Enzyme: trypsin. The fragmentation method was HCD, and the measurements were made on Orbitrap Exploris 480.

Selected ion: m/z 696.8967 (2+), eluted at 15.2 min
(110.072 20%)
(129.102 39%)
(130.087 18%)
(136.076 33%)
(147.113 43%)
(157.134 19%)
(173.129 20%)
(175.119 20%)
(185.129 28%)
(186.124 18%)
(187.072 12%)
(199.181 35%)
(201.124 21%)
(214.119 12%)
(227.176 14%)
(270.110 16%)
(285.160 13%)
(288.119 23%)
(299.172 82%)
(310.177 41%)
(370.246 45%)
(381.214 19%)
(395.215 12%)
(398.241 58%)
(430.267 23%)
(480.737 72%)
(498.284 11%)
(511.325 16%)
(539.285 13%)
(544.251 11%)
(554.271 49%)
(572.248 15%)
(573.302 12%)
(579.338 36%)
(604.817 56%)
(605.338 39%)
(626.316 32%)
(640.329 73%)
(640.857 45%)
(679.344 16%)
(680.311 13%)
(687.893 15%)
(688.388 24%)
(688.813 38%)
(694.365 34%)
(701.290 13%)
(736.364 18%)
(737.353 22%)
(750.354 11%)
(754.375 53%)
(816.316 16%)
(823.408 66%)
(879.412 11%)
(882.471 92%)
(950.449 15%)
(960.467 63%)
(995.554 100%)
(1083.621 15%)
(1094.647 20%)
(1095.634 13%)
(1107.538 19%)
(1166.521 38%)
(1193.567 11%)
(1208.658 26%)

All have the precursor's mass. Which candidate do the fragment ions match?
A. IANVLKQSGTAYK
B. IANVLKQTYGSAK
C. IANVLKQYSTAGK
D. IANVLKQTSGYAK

A: IANVLKQSGTAYK.

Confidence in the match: 99%
Peak assignments: 129.102 [y1-H2O], 130.087 [y1-NH3], 136.076 [Imm-Y], 147.113 [y1], 157.134 [a2], 185.129 [b2], 186.124 [internal-NV-CO], 214.119 [internal-NV], 299.172 [b3], 310.177 [y2], 370.246 [a4], 381.214 [y3], 398.241 [b4], 498.284 [y9^2], 511.325 [b5], 539.285 [y5], 626.316 [y6], 687.893 [precursor-H2O^2], 688.388 [precursor-NH3^2], 736.364 [y7-H2O], 737.353 [y7-NH3], 754.375 [y7], 882.471 [y8], 995.554 [y9], 1083.621 [b11], 1208.658 [y11]